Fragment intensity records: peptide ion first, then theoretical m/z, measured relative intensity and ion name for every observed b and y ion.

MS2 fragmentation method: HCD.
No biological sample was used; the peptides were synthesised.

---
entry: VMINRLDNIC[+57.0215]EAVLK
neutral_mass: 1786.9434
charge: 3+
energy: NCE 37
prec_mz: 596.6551
mz: [147.113,231.116,260.197,359.265,430.302,559.345,719.376,722.882,779.424,832.460,842.455,844.945,946.503,956.498,1061.530,1069.582,1429.693]
intensity: [70.02,42.99,100.00,25.00,26.00,11.00,52.00,16.00,77.98,8.00,27.00,37.01,9.00,43.99,4.00,3.00,13.00]
assignment: ["y1","b2","y2","y3","y4","y5","y6","y12²⁺","y13²⁺","y7","b7","y14²⁺","y8","b8","y9","b9","b12"]

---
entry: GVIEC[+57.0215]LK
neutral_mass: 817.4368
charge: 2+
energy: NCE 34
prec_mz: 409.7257
mz: [147.113,157.097,260.197,270.181,331.681,420.228,549.270,559.254,662.354]
intensity: [24.00,35.01,35.01,2.00,6.00,81.98,96.00,1.00,100.00]
assignment: ["y1","b2","y2","b3","y5²⁺","y3","y4","b5","y5"]

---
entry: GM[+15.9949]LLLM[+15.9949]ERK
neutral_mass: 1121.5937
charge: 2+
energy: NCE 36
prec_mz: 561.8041
mz: [147.113,205.064,290.150,303.214,318.148,346.692,403.234,431.232,432.257,459.776,579.292,692.376,805.460,918.544]
intensity: [3.00,100.00,7.00,15.00,50.00,7.00,12.00,4.00,11.00,11.00,25.00,64.01,43.99,30.00]
assignment: ["y1","b2","y4²⁺","y2","b3","y5²⁺","y6²⁺","b4","y3","y7²⁺","y4","y5","y6","y7"]

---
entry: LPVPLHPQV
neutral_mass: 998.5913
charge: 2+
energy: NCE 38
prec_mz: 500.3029
mz: [118.086,211.144,246.145,310.213,343.198,345.700,407.265,443.761,480.257,593.341,657.408,690.393,789.462,886.515]
intensity: [1.00,48.00,6.00,4.00,72.02,8.00,5.00,1.00,18.99,3.00,1.00,100.00,16.00,6.00]
assignment: ["y1","b2","y2","b3","y3","y6²⁺","b4","y8²⁺","y4","y5","b6","y6","y7","y8"]

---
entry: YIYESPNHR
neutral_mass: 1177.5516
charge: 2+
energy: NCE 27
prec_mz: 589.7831
mz: [175.119,277.155,305.656,312.178,440.218,451.709,508.251,523.274,569.261,610.306,739.348,902.411,1015.496]
intensity: [3.00,33.01,3.00,1.00,6.00,50.00,12.00,18.99,3.00,33.01,28.00,100.00,3.00]
assignment: ["y1","b2","y5²⁺","y2","b3","y7²⁺","y8²⁺","y4","b4","y5","y6","y7","y8"]

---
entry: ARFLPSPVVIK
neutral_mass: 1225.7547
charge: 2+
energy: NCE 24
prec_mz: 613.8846
mz: [147.113,260.197,434.756,484.290,868.504,967.572,1080.656]
intensity: [33.33,50.00,16.66,50.00,66.65,100.00,50.00]
assignment: ["y1","y2","b8²⁺","b9²⁺","b8","b9","b10"]

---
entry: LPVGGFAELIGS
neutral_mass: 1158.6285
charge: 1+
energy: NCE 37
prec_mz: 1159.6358
mz: [211.144,310.213,367.234,424.255,571.324,642.361,771.404,884.488,1054.593]
intensity: [56.01,21.00,22.00,22.00,29.00,31.01,100.00,14.00,1.00]
assignment: ["b2","b3","b4","b5","b6","b7","b8","b9","b11"]

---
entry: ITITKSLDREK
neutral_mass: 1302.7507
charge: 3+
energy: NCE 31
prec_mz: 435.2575
mz: [147.113,215.139,374.203,432.257,438.251,488.775,545.317,547.283,579.330,595.841,660.367,747.400,875.495,976.542]
intensity: [16.00,29.00,4.00,9.00,21.00,56.98,49.00,8.00,4.00,100.00,11.00,42.99,13.00,20.00]
assignment: ["y1","b2","y6²⁺","y3","y7²⁺","y8²⁺","y9²⁺","y4","b10²⁺","y10²⁺","y5","y6","y7","y8"]

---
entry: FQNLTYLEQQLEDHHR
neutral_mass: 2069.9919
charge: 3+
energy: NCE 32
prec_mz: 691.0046
mz: [175.119,225.122,276.134,282.635,312.178,390.177,403.699,449.237,467.728,503.261,531.757,564.264,596.279,652.821,693.306,734.352,767.372,784.876,806.390,841.418,880.418,898.440,934.449,962.469,1062.508,1191.550,1265.616,1304.634,1467.698,1568.745]
intensity: [40.99,8.00,100.00,2.00,41.99,38.99,4.00,66.99,1.00,6.00,7.00,35.01,18.99,29.00,42.99,43.99,5.00,56.98,46.00,18.99,1.00,42.99,30.00,2.00,34.01,36.01,1.00,25.00,12.00,7.00]
assignment: ["y1","y3²⁺","b2","y4²⁺","y2","b3","y6²⁺","y3","y7²⁺","b4","y8²⁺","y4","y9²⁺","y10²⁺","y5","y11²⁺","b6","y12²⁺","y6","y13²⁺","b14²⁺","y14²⁺","y7","y15²⁺","y8","y9","b10","y10","y11","y12"]

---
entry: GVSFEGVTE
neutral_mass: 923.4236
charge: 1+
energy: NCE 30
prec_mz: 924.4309
mz: [148.060,157.097,244.129,249.108,348.177,391.198,520.240,534.241,577.262,676.330,681.309,777.378]
intensity: [8.14,24.41,52.34,100.00,3.49,13.95,51.17,18.60,59.33,25.59,6.98,9.30]
assignment: ["y1","b2","b3","y2","y3","b4","b5","y5","b6","b7","y6","b8"]

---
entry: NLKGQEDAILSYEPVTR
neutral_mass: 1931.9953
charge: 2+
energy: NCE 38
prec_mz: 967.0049
mz: [175.119,228.134,356.229,413.251,472.288,601.330,764.394,851.426,853.441,964.510,1077.594,1148.631,1263.658,1392.701,1520.759,1577.781]
intensity: [27.00,14.00,4.00,17.00,100.00,7.00,24.00,56.01,14.00,72.02,34.01,66.99,37.99,29.00,7.00,40.99]
assignment: ["y1","b2","b3","b4","y4","y5","y6","y7","y15²⁺","y8","y9","y10","y11","y12","y13","y14"]